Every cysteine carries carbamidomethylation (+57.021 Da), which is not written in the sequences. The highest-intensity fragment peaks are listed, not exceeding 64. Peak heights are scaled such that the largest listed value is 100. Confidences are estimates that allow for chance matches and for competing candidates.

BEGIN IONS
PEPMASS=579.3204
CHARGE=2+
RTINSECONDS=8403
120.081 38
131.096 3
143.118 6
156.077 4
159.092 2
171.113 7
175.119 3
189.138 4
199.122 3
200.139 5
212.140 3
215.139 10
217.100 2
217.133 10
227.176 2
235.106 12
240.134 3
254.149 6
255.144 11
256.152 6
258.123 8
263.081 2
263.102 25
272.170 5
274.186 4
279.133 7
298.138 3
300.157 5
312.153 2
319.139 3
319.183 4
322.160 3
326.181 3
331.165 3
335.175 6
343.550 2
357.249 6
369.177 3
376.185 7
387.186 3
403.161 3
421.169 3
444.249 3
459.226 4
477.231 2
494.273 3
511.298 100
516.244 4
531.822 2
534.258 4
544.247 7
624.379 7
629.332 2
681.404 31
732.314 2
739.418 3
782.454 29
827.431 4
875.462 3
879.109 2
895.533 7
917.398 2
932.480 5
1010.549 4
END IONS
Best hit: FDLTGIPAAPR (prob. 0.99)
Mods: none
Calculated monoisotopic mass: 1156.6241 Da
Mass error: +1.9 ppm
Matched intensity: 69%
Bonds covered: 8 of 10
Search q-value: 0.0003
Protein's organism: Physcomitrium patens
Order not fixed by the main ion series: P7-A9
Labelled peaks: {"120.081": "imm(F)", "143.118": "internal-GI-CO", "171.113": "internal-GI", "175.119": "y1", "215.139": "internal-LT", "235.106": "a2", "240.134": "internal-PAA", "255.144": "y2-NH3", "256.152": "y5++", "263.102": "b2", "272.170": "y2", "326.181": "y3-NH3", "376.185": "b3", "387.186": "internal-DLTG", "459.226": "b4-H2O", "477.231": "b4", "494.273": "y5-NH3", "511.298": "y5", "516.244": "b5-H2O", "534.258": "b5", "624.379": "y6", "629.332": "b6-H2O", "681.404": "y7", "782.454": "y8", "895.533": "y9", "1010.549": "y10"}

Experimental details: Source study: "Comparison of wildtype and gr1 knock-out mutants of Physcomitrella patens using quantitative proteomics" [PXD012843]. Sample source (organism): Physcomitrium patens. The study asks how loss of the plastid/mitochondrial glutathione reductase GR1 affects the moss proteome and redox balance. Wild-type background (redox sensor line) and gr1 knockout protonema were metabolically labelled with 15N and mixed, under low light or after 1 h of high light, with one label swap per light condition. 15N metabolic labelling of protonema, mill homogenisation, SDS extraction, FASP tryptic digestion; nanoLC C18 50 cm gradient on Q Exactive Plus, positive mode, top-12 HCD data-dependent acquisition. Experimental condition: material: protonema; treatment: high light; time: 1 h; mixed genotypes: wild type background (plastid roGFP2 sensor line) and gr1 knockout. Protease used: trypsin. Peptides were fragmented with HCD.